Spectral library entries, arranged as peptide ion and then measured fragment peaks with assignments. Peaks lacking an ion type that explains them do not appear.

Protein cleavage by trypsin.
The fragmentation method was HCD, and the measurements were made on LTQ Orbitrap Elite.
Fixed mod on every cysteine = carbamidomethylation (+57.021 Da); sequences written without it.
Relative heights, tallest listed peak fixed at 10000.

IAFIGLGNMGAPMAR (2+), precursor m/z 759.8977
1074.515 = 10000 (y11)
904.406 = 6895 (y9)
120.080 = 6511 (immonium F)
332.195 = 4062 (b3)
175.119 = 3836 (y1)
1017.498 = 3255 (y10)
602.304 = 2835 (y6)
1187.593 = 2807 (y12)
474.249 = 1913 (y4)
185.127 = 1905 (b2)
847.394 = 1794 (y8)
751.401 = 1701 (p-NH3 2+)
389.217 = 1600 (internal AFIG)
1334.682 = 983 (y13)
Chance of being right: 99%

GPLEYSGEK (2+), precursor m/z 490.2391
825.397 = 10000 (y7)
712.313 = 9272 (y6)
127.086 = 6060 (a2)
583.271 = 5527 (y5)
155.081 = 5234 (b2)
461.728 = 3601 (y8 2+)
420.208 = 2532 (y4)
694.304 = 1725 (y6-H2O)
268.165 = 1309 (b3)
333.176 = 1182 (y3)
129.102 = 1036 (y1-H2O)
147.112 = 924 (y1)
183.149 = 861 (internal PL-CO)
240.169 = 601 (a3)
481.729 = 508 (p-NH3 2+)
130.085 = 497 (y1-NH3)
397.208 = 486 (b4)
369.211 = 399 (a4)
136.075 = 382 (immonium Y)
211.142 = 376 (internal PL)
250.155 = 355 (b3-H2O)
215.138 = 352 (internal LE-CO)
258.142 = 338 (y2-H2O)
243.133 = 336 (internal LE)
437.164 = 334 (internal EYSG)
276.154 = 333 (y2)
560.268 = 319 (b5)
565.262 = 319 (y5-H2O)
807.383 = 315 (y7-H2O)
402.197 = 268 (y4-H2O)
452.723 = 247 (y8-H2O 2+)
274.101 = 225 (internal SGE)
532.274 = 206 (a5)
340.185 = 200 (internal PLE)
187.070 = 180 (internal GE)
Chance of being right: 99%

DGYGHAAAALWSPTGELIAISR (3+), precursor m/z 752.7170
1056.601 = 10000 (y10)
927.424 = 7773 (b10)
159.091 = 6602 (immonium W)
814.347 = 5273 (b9)
528.805 = 5098 (y10 2+)
1143.647 = 3931 (y11)
959.553 = 3918 (y9)
1200.547 = 3235 (b12)
858.500 = 2900 (y8)
136.074 = 2544 (immonium Y)
173.128 = 2114 (internal IS-CO)
559.355 = 1962 (y5)
201.122 = 1775 (internal IS)
1113.491 = 1670 (b11)
743.311 = 1390 (b8)
446.265 = 1206 (y4)
672.444 = 1122 (y6)
175.117 = 1114 (y1)
601.240 = 1096 (b6)
262.151 = 935 (y2)
159.078 = 890 (internal TG)
Chance of being right: 99%

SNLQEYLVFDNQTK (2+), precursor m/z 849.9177
752.357 = 10000 (y6)
202.082 = 9365 (b2)
1127.573 = 6665 (y9)
964.507 = 6108 (y8)
1256.611 = 5757 (y10)
490.262 = 3994 (y4)
315.166 = 3962 (b3)
605.289 = 3662 (y5)
426.198 = 2397 (b4-NH3)
1384.686 = 2378 (y11)
120.080 = 2181 (immonium F)
1367.648 = 1715 (y11-NH3)
735.333 = 1709 (b6)
572.264 = 1678 (b5)
258.107 = 1588 (internal QE)
242.149 = 1564 (internal LQ)
136.075 = 1558 (immonium Y)
555.243 = 1497 (b5-NH3)
371.192 = 1293 (internal LQE)
1238.601 = 1289 (y10-H2O)
443.224 = 1287 (b4)
248.159 = 1183 (y2)
129.101 = 1132 (y1-H2O)
185.055 = 874 (b2-NH3)
947.478 = 846 (b8)
831.383 = 782 (b7-NH3)
298.139 = 755 (b3-NH3)
376.219 = 695 (y3)
230.112 = 688 (internal QT)
Chance of being right: 99%